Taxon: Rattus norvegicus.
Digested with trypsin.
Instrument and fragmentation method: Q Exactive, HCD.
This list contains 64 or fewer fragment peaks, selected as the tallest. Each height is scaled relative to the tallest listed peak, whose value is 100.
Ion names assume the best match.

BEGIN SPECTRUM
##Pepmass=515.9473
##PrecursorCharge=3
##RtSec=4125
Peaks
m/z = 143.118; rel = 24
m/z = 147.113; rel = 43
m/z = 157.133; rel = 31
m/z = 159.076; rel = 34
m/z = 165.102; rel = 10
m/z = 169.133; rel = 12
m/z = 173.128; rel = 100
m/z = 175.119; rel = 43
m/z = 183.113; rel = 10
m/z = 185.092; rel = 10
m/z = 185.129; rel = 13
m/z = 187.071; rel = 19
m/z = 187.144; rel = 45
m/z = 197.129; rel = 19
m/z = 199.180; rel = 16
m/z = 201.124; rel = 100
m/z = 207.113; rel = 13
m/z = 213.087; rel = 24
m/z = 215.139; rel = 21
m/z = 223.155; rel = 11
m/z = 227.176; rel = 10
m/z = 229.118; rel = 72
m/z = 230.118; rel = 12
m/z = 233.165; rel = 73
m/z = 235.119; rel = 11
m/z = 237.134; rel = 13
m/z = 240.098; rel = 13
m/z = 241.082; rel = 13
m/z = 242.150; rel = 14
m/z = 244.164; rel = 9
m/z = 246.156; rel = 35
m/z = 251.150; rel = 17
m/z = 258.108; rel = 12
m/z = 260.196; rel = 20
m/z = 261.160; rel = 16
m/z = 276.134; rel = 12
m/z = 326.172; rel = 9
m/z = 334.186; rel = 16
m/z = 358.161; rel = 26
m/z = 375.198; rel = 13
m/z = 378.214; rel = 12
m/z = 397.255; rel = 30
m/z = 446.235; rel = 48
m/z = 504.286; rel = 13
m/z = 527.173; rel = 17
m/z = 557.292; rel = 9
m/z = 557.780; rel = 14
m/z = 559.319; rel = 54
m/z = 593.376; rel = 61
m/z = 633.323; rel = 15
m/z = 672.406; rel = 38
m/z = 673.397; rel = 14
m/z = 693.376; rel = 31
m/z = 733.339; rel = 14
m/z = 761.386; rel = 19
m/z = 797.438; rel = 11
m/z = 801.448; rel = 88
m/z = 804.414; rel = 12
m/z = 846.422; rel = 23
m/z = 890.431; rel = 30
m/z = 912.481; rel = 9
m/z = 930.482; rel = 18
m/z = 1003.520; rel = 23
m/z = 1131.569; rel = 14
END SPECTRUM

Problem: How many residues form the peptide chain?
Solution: Length: 13 residues.

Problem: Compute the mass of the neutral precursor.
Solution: A neutral mass of 1544.820 Da follows from (m/z − 1.00728) × 3.

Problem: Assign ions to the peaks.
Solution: y1 175.119, y4 504.286, y5 633.323, y6 761.386, y7 890.431, y8 1003.520, y9 1131.569, b2 201.124, y9-H2O 2+ 557.292, y9-NH3 2+ 557.780, b2-H2O 183.113, a2 173.128

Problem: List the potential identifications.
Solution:
#1 SLTLQLEQESNKR [confident]
Probable second peptide in the scan: VEELLAEAR, charge 2, m/z 515.28; its peaks: b2 229.118, y2 246.156, b3 358.161, y3 375.198, y4 446.235, y5 559.319, y6 672.406, y7 801.448, y8 930.482